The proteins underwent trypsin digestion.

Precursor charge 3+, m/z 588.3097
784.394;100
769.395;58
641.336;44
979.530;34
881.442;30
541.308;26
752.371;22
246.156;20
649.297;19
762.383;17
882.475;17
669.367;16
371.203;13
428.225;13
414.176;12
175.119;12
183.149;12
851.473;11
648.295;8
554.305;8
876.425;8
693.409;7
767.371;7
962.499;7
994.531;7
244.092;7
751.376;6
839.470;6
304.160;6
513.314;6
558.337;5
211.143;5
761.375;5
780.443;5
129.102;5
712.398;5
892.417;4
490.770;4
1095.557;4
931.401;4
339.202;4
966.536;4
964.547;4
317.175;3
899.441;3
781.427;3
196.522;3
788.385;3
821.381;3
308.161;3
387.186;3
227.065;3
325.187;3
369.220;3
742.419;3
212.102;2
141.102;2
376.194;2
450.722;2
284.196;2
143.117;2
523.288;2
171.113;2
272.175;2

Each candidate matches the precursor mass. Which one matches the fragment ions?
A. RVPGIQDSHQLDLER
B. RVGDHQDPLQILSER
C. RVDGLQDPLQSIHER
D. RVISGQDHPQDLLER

Option C, RVDGLQDPLQSIHER.

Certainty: very high
Annotation: 175.12 y_1; 304.16 y_2; 554.31 y_4; 641.34 y_5; 769.40 y_6; 882.48 y_7; 979.53 y_8; 371.20 b_3; 428.23 b_4; 541.31 b_5; 669.37 b_6; 784.39 b_7; 881.44 b_8; 994.53 b_9; 751.38 y_6-H2O; 752.37 y_6-NH3; 376.19 y_6-H2O 2+; 962.50 y_8-NH3; 767.37 b_7-NH3; 513.31 a_5; 966.54 a_9; 143.12 internal GL-CO; 171.11 internal GL; 183.15 internal PL-CO; 211.14 internal PL; 244.09 internal QD; 339.20 internal PLQ